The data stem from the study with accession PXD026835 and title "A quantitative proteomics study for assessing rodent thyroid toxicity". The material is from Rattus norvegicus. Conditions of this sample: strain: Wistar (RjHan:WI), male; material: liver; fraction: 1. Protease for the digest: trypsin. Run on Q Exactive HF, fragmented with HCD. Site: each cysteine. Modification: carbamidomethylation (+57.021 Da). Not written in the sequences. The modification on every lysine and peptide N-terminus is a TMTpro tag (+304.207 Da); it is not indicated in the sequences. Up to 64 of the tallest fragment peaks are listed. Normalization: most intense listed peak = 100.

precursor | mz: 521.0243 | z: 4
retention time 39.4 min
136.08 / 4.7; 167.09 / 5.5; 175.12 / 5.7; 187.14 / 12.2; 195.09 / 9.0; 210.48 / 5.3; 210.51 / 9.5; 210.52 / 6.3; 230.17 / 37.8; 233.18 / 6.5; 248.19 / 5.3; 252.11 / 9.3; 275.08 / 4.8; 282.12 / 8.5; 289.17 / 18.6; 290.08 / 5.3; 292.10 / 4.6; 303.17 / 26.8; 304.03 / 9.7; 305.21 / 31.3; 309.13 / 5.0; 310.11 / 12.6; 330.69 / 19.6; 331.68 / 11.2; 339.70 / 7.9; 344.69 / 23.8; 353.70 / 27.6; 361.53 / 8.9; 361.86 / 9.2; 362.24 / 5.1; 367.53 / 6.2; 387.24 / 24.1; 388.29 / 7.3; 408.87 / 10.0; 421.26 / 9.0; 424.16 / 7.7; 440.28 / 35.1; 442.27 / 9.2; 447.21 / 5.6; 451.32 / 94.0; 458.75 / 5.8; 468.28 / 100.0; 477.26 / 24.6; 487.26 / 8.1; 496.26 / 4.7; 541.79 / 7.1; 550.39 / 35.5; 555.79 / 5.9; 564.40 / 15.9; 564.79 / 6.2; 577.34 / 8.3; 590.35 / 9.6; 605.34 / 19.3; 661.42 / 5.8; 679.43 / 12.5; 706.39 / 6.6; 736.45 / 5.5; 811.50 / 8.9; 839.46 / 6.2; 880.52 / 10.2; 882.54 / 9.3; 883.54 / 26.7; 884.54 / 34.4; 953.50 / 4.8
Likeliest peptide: YHTIN(+0.98)GHNCEVK (0.95)
Modified residues: deamidation on N5 | Calculated mass: 2080.0657 Da | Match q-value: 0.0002 | Observed mass: 2080.068 Da
Fragment annotation:
ion	m/z
imm(Y)	136.08
internal GH-CO	167.09
internal GH	195.09
internal HN	252.11
internal NC	275.08
internal CE	290.08
b2²⁺	303.17
intact tag	305.21
internal GHN	309.13
internal N(+0.98)GH	310.11
b3-H2O²⁺	344.69
b3²⁺	353.70
internal N(+0.98)GHN	424.16
a1	440.28
y1	451.32
b5-H2O²⁺	458.75
b1	468.28
b6-H2O²⁺	487.26
b6²⁺	496.26
y2	550.39
b7-H2O²⁺	555.79
b7²⁺	564.79
a2	577.34
b2	605.34
y3-H2O	661.42
y3	679.43
b3	706.39
y4	839.46
y5	953.50